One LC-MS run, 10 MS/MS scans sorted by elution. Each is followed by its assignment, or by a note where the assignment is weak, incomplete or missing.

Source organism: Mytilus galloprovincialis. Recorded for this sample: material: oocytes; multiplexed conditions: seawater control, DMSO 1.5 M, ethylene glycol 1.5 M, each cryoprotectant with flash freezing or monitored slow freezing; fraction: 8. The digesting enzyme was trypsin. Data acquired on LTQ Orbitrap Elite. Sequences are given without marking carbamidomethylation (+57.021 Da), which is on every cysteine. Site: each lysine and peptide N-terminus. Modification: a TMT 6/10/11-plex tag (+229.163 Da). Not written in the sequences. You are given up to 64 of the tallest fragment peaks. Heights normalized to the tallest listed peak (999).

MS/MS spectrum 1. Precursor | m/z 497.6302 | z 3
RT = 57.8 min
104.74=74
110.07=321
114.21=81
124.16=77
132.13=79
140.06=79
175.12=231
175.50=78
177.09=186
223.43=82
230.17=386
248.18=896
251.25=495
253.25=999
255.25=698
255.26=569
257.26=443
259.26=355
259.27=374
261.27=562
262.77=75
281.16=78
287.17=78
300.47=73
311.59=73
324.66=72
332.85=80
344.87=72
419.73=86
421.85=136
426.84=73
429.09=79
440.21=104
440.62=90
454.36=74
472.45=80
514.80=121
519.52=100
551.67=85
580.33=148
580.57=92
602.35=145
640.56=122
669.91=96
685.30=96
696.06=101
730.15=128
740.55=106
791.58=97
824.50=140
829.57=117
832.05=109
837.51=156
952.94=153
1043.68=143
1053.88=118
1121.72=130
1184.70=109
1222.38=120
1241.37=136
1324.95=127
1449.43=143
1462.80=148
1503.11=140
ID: unassigned

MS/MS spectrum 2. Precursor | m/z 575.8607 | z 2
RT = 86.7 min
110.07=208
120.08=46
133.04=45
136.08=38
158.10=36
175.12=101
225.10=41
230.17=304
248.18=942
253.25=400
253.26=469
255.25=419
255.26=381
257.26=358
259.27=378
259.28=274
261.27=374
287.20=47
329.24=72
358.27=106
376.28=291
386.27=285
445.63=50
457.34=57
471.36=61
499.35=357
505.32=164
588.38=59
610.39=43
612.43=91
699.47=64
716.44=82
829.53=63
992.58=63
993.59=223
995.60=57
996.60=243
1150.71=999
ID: no peptide assigned

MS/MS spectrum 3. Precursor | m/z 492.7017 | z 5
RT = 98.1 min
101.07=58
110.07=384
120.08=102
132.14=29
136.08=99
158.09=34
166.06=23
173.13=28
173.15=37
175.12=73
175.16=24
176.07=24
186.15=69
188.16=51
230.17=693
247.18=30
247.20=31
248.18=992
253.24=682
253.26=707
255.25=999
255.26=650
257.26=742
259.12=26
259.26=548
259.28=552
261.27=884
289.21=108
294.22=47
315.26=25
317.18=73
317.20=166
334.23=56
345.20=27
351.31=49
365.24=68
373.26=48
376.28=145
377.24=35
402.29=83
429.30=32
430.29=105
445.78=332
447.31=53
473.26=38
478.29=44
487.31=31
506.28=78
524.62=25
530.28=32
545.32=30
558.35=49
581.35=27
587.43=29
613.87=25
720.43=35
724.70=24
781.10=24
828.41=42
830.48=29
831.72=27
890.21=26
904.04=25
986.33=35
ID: no peptide assigned

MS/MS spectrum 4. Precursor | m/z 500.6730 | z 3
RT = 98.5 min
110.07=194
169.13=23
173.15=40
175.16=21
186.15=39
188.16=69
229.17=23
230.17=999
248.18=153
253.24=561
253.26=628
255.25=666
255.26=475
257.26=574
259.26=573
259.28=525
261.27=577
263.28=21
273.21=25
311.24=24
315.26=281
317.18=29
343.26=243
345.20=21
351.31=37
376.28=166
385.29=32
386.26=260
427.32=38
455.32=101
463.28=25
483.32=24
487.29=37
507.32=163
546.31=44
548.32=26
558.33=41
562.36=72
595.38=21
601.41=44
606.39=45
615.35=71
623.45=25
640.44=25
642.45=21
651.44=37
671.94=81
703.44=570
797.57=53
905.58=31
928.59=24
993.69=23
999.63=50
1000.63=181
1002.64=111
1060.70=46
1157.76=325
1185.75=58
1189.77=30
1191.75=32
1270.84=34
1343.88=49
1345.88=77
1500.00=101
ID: LPKPVMK - 95%
Modifications: only the fixed ones
Matched intensity: 30%
Backbone bonds with an ion: 6 of 6
Interpreted peaks:
| m/z | ion |
|---|---|
| 230.17 | whole tag |
| 315.26 | a1 |
| 343.26 | b1 |
| 376.28 | y1 |
| 507.32 | y2 |
| 606.39 | y3 |
| 703.44 | y4 |
| 797.57 | b3 |
| 993.69 | b5 |
| 1060.70 | y5 |
| 1157.76 | y6 |
| 1500.00 | p |

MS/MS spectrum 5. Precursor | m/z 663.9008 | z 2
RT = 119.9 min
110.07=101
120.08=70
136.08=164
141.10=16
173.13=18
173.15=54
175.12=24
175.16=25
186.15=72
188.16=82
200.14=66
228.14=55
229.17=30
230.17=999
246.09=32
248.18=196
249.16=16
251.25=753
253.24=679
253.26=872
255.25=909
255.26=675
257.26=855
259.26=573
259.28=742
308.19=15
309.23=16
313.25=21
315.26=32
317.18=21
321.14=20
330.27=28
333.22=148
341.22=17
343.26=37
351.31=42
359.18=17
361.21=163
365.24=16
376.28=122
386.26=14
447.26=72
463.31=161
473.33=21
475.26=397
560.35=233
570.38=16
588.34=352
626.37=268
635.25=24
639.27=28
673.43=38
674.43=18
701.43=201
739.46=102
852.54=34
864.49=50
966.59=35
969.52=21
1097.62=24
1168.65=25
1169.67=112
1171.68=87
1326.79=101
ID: MNLIYSK - 90%
Modifications: only the fixed ones
Matched intensity: 33%
Backbone bonds with an ion: 6 of 6
Interpreted peaks:
| m/z | ion |
|---|---|
| 136.08 | imm Y |
| 230.17 | whole tag |
| 333.22 | a1 |
| 341.22 | internal NLI |
| 361.21 | b1 |
| 376.28 | y1 |
| 447.26 | a2 |
| 463.31 | y2 |
| 475.26 | b2 |
| 560.35 | a3 |
| 588.34 | b3 |
| 626.37 | y3 |
| 673.43 | a4 |
| 701.43 | b4 |
| 739.46 | y4 |
| 852.54 | y5 |
| 864.49 | b5 |
| 966.59 | y6 |
| 1326.79 | p |

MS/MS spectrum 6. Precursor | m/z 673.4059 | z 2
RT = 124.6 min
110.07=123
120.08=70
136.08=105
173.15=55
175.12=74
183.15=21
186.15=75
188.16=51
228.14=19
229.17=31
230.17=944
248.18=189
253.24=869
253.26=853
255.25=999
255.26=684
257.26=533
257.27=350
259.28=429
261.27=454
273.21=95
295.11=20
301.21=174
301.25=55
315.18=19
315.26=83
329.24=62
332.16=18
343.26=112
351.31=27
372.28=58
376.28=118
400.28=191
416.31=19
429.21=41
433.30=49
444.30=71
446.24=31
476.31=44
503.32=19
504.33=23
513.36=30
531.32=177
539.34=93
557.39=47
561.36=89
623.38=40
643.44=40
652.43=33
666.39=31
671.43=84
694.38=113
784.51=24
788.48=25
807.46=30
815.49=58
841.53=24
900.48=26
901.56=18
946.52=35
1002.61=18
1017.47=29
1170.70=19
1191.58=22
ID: AVMYLYK - 75%
Interpreted peaks:
| m/z | ion |
|---|---|
| 136.08 | imm Y |
| 230.17 | whole tag |
| 273.21 | a1 |
| 301.21 | b1 |
| 372.28 | a2 |
| 376.28 | y1 |
| 400.28 | b2 |
| 503.32 | a3 |
| 531.32 | b3 |
| 539.34 | y2 |
| 652.43 | y3 |
| 666.39 | a4 |
| 694.38 | b4 |
| 815.49 | y4 |
| 946.52 | y5 |
Probably co-isolated: LTLNLGAGK (2+, m/z 672.94): y2 433.30, b2 444.30, y3 504.33, b3 557.39, y4 561.36, b4 671.43, y6 788.48

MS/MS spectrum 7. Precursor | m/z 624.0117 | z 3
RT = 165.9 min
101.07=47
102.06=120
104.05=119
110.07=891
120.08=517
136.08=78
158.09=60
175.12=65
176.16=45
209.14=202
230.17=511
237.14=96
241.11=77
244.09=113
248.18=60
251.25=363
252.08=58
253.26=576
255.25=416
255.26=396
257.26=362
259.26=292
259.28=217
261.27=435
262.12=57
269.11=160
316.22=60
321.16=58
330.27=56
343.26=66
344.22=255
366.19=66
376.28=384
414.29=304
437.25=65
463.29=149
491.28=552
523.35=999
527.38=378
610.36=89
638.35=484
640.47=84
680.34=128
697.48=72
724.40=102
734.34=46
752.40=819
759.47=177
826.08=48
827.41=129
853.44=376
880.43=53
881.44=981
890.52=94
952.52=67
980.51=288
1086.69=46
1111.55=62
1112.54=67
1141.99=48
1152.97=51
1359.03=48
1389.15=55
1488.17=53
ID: NFFNEVMHVFK - 98%
Modifications: only the fixed ones
Matched intensity: 62%
Backbone bonds with an ion: 9 of 10
Interpreted peaks:
| m/z | ion |
|---|---|
| 102.06 | imm E |
| 104.05 | imm M |
| 110.07 | imm H |
| 120.08 | imm F |
| 209.14 | internal HV-CO |
| 230.17 | whole tag |
| 237.14 | internal HV |
| 241.11 | internal MH-CO |
| 244.09 | internal NE |
| 262.12 | internal FN |
| 269.11 | internal MH |
| 316.22 | a1 |
| 344.22 | b1 |
| 376.28 | y1 |
| 463.29 | a2 |
| 491.28 | b2 |
| 523.35 | y2 |
| 610.36 | a3 |
| 638.35 | b3 |
| 724.40 | a4 |
| 752.40 | b4 |
| 759.47 | y4 |
| 853.44 | a5 |
| 881.44 | b5 |
| 890.52 | y5 |
| 952.52 | a6 |
| 980.51 | b6 |
| 1111.55 | b7 |

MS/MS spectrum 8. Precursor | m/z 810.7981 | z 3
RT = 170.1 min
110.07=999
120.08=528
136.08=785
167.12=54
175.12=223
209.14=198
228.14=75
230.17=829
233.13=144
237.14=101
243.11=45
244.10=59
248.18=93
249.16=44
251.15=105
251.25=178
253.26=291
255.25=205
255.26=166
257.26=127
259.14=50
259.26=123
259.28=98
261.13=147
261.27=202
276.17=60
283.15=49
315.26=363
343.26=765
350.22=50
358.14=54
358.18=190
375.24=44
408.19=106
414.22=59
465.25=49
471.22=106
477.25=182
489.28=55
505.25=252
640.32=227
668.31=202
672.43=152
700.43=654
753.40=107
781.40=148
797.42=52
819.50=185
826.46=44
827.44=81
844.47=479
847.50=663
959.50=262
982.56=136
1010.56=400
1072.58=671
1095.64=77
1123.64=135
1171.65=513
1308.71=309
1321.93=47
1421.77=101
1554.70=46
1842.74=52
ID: not identified
Seems to contain ions of: IPPYFYLHVLDQNLNVTR (3+, m/z 811.12): y1 175.12, y2 276.17, y3 375.24, b4 700.43, y7 844.47, b5 847.50, b6 1010.56, y9 1072.58, b7 1123.64, y10 1171.65

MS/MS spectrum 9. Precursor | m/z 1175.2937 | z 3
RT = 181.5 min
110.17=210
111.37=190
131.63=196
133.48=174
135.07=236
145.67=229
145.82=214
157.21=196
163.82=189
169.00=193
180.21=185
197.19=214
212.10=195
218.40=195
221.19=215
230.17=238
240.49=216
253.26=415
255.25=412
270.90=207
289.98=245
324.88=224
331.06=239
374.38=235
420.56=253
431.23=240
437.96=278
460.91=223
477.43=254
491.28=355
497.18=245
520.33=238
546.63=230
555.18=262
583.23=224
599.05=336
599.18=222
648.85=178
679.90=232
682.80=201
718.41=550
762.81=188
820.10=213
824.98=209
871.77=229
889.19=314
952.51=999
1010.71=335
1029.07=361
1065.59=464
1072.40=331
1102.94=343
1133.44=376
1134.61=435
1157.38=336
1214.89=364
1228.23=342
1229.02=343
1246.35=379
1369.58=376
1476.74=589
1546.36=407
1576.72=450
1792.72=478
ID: FNVQYALSLQTQQPLSPSAFETINSQNLR - 60%
Interpreted peaks:
| m/z | ion |
|---|---|
| 230.17 | whole tag |
| 491.28 | b2 |
| 718.41 | b4 |
| 952.51 | b6 |
| 1065.59 | b7 |
| 1134.61 | b8-H2O |
| 1476.74 | y13 |

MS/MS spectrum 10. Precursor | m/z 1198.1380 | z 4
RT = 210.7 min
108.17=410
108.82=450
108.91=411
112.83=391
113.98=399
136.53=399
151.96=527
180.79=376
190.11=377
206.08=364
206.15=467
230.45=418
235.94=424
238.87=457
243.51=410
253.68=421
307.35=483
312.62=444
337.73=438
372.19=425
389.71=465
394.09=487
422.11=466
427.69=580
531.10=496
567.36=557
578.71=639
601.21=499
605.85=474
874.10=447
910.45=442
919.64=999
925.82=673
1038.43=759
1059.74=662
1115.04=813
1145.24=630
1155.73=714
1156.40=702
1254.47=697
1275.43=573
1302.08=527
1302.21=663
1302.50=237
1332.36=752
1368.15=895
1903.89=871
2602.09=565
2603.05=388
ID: unidentified